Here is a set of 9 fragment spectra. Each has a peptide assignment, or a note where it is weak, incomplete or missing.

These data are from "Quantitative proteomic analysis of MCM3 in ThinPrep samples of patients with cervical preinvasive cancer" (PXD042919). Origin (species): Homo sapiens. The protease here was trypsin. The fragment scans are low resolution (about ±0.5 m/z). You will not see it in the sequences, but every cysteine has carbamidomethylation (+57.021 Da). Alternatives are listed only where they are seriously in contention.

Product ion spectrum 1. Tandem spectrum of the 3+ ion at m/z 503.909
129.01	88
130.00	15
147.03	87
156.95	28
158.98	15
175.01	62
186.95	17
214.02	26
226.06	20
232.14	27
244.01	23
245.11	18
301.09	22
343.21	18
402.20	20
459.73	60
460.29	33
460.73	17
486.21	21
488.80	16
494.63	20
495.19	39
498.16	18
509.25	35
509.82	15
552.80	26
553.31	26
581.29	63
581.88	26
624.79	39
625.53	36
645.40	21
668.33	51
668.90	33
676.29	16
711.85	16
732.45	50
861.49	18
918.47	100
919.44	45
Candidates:
1. SSSSGSVGESSSKGPR[+14.0157] 85%
Organism: Homo sapiens
Order not shown by the fragments: S11-K13, G14-R16
What each peak is:
147.03  a2
156.95  b2-H2O
175.01  b2
244.01  b3-H2O
343.21  y3
459.73  y9²⁺
498.16  p-H2O³⁺
509.25  y10²⁺
552.80  y11²⁺
581.29  y12²⁺
624.79  y13²⁺
645.40  y6
668.33  y14²⁺
711.85  y15²⁺
732.45  y7
861.49  y8
918.47  y9
919.44  y9 iso1

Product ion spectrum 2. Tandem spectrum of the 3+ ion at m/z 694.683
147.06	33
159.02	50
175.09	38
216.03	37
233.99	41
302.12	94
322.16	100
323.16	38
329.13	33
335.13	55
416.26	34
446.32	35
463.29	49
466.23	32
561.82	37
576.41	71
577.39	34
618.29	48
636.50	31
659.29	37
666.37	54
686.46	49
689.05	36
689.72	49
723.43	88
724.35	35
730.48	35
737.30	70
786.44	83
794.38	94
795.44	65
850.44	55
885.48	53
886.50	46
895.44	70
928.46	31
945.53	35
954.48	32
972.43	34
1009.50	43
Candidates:
1. SAE[+14.0157]LNKEVSTNTAM[+15.9949]IQTSK 85%
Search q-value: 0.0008
Organism: Homo sapiens
Order not shown by the fragments: S1-A2, L4-K6
What each peak is:
147.06  y1
159.02  b2
233.99  y2
302.12  b3
329.13  b6²⁺
335.13  y3
463.29  y4
576.41  y5
577.39  y5 iso1
723.43  y6
724.35  y6 iso1
786.44  b7
794.38  y7
885.48  b8
895.44  y8
972.43  b9
1009.50  y9

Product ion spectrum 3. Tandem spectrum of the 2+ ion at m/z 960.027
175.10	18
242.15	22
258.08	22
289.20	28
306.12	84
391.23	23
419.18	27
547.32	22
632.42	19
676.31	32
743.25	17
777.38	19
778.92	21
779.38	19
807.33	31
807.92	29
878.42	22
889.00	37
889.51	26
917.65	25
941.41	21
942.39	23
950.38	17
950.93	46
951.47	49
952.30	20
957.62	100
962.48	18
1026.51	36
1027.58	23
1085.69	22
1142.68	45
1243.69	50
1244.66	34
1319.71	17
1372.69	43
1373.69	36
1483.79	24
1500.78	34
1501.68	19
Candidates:
1. AAYLQETGKPLDE[+14.0157]TLKK 45%
2. AAYLQETGKPLDETLK[+14.0157]K 40%
The fragments leave the site open.
Organism: Homo sapiens
What each peak is, taking the likeliest candidate:
258.08  y2-NH3
306.12  b3
391.23  a4
419.18  b4
547.32  b5
632.42  y5
676.31  b6
777.38  b7
807.33  y14²⁺
889.00  y15²⁺
951.47  p-H2O²⁺
957.62  y8
962.48  b9
1085.69  y9
1142.68  y10
1243.69  y11
1244.66  y11 iso1
1372.69  y12
1373.69  y12 iso1
1483.79  y13-NH3
1500.78  y13
1501.68  y13 iso1

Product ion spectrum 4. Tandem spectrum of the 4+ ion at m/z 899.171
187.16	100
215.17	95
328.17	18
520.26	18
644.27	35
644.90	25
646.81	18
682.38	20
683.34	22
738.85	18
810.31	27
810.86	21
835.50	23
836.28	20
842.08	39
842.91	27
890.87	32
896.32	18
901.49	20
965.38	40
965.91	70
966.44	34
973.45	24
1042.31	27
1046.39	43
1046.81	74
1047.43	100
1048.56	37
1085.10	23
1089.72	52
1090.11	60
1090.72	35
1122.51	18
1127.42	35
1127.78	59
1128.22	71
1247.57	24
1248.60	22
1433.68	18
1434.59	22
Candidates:
1. TLLEGEESRMSGE[+14.0157]CAPNVSVSVSTSHTTISGGGSR 10%
2. TLLEGE[+14.0157]ESRMSGECAPNVSVSVSTSHTTISGGGSR 10%
3. TLLE[+14.0157]GEESRMSGECAPNVSVSVSTSHTTISGGGSR 10%
4. TLLEGEE[+14.0157]SRMSGECAPNVSVSVSTSHTTISGGGSR 10%
The fragments leave the site open.
What each peak is, taking the likeliest candidate:
187.16  a2
215.17  b2
328.17  b3
520.26  y6
644.27  y20³⁺
810.31  y17²⁺
835.50  y9
965.91  y20²⁺
1046.81  y31³⁺
1089.72  y32³⁺
1127.42  y33³⁺
1247.57  y13
1248.60  y13 iso1
1433.68  y15 or b13

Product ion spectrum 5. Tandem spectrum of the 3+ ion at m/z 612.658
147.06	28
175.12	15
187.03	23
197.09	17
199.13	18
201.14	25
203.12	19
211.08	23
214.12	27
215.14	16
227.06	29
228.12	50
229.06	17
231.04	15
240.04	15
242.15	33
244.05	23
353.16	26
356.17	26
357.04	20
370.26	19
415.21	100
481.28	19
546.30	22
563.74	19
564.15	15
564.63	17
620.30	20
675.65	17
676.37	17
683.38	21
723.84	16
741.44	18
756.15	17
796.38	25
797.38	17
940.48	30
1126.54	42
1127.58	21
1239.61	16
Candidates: no peptide assigned

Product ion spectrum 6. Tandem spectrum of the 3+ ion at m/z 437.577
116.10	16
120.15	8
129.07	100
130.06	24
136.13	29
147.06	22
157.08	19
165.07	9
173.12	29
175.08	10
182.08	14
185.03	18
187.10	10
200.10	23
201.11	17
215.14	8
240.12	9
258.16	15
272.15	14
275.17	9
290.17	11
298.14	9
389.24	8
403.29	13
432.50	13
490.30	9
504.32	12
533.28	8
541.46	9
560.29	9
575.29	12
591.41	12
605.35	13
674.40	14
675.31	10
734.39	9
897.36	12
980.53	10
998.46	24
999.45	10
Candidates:
1. LAKTYETTLE[+14.0157]K 85%
2. LAKTYE[+14.0157]TTLEK 5%
The fragments leave the site open.
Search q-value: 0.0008
Organism: Homo sapiens
Order not shown by the fragments: L1-A2
What each peak is, taking the likeliest candidate:
129.07  y1-H2O
136.13  Imm-Y
147.06  y1
157.08  a2 or b3²⁺
185.03  b2
272.15  y2-H2O
290.17  y2
403.29  y3
504.32  y4
605.35  y5
734.39  y6
897.36  y7
998.46  y8
999.45  y8 iso1

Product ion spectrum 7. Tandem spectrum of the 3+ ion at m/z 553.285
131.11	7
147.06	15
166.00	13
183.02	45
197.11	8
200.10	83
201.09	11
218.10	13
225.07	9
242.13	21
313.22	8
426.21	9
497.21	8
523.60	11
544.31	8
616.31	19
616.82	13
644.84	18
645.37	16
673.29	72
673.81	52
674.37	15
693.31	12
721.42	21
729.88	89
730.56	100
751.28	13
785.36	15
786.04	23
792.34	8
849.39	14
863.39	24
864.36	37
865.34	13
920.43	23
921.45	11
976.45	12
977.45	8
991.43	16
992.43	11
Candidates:
1. AQLGGPE[+14.0157]AAKSDETAAK 85%
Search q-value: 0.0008
Organism: Homo sapiens
Order not shown by the fragments: A1-Q2, P6-E7, K10-A15
What each peak is:
147.06  y1
183.02  b2-NH3
200.10  b2
218.10  y2
313.22  b3
616.31  y12²⁺
644.84  y13²⁺
673.29  y14²⁺
729.88  y15²⁺
785.36  y16-NH3²⁺ or y16-H2O²⁺
792.34  b9-NH3
849.39  y8
920.43  y9
921.45  y9 iso1
991.43  y10
992.43  y10 iso1

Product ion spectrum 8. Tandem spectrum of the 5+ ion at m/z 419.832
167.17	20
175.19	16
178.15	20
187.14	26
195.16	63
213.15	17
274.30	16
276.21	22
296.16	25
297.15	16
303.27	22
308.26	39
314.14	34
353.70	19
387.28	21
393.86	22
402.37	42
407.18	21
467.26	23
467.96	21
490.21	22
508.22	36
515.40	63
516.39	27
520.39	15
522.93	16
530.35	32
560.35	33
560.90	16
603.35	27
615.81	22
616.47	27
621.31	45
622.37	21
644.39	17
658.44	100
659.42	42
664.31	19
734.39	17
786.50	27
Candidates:
1. LGHPDTLNQGEFKE[+14.0157]LVRK 65%
2. LGHPDTLNQGEFKELVR[+14.0157]K 10%
3. LGHPDTLNQGEFK[+14.0157]ELVRK 10%
The fragments leave the site open.
Organism: Homo sapiens
What each peak is, taking the likeliest candidate:
303.27  y2
308.26  b3
387.28  b4-H2O
393.86  y6²⁺
402.37  y3
515.40  y4
516.39  y4 iso1
560.35  y9²⁺
603.35  b6-H2O
621.31  b6
622.37  b6 iso1
658.44  y5
659.42  y5 iso1
734.39  b7
786.50  y6

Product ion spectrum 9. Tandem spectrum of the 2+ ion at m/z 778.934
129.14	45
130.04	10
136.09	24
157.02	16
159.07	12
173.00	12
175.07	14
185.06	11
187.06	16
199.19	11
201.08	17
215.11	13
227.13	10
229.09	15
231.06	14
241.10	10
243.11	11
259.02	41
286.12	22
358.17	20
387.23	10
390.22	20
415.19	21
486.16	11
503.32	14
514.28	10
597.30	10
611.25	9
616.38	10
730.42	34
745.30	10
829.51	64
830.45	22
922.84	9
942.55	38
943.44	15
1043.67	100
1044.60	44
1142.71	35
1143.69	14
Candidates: unidentified